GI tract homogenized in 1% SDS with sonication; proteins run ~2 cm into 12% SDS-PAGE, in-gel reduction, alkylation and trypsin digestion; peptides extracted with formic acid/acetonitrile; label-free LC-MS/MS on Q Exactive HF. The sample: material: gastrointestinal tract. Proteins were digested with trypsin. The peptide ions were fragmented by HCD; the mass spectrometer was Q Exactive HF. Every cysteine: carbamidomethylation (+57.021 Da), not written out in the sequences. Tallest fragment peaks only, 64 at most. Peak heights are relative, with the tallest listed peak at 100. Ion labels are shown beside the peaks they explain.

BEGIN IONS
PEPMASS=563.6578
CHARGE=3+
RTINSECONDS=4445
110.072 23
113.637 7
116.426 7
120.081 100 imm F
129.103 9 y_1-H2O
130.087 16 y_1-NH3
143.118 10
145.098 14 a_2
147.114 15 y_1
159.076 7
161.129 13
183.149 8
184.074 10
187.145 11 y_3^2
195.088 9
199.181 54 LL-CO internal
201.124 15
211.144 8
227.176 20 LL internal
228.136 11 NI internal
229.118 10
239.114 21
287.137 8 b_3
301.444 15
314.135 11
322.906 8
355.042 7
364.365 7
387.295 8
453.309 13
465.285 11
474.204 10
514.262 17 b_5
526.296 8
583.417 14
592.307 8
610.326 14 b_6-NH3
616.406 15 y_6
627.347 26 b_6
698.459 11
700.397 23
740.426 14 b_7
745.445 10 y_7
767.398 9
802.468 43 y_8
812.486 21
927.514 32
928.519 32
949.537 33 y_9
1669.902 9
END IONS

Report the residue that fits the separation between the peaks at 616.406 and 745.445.
With a residue mass of 129.043, glutamate (E) matches the gap of 129.039.

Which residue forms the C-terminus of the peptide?
Residue: lysine (K).

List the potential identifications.
TANINLLFGEGSVILK (0.99)